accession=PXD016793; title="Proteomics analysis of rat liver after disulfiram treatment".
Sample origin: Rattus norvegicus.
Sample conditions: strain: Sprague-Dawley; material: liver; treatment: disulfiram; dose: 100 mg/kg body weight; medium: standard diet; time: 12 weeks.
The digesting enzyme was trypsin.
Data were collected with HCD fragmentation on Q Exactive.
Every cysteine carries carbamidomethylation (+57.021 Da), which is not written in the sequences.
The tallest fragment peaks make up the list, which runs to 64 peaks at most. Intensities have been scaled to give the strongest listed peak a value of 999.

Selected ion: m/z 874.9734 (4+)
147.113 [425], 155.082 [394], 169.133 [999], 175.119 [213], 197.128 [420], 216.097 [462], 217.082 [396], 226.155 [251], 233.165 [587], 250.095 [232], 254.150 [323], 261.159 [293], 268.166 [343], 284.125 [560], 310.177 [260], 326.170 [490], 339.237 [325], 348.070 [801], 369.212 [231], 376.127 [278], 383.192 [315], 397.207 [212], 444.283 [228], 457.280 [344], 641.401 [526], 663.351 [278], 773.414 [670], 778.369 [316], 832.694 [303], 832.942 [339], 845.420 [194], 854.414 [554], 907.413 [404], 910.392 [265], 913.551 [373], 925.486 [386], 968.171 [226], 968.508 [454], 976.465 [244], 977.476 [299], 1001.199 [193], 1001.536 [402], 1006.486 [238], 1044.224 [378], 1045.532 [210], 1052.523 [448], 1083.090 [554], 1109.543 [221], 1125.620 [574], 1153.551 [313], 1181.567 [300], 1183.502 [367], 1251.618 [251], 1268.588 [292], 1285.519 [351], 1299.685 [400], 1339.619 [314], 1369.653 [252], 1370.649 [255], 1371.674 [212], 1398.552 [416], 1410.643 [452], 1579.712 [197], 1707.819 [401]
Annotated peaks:
y10: 1125.62
y21++: 1083.09
y28+++ 13C: 968.51
y1: 147.11
y29+++ 13C: 1001.54
y12: 1299.69
y30+++: 1044.22
y8: 913.55
y8++: 457.28
b3: 268.17
y28+++: 968.17
y29+++: 1001.20
Top candidate: IGPVEVESALAEHPAVLESAVVSSPDP(+15.99)IRGEVVK
ID confidence: very low, 35%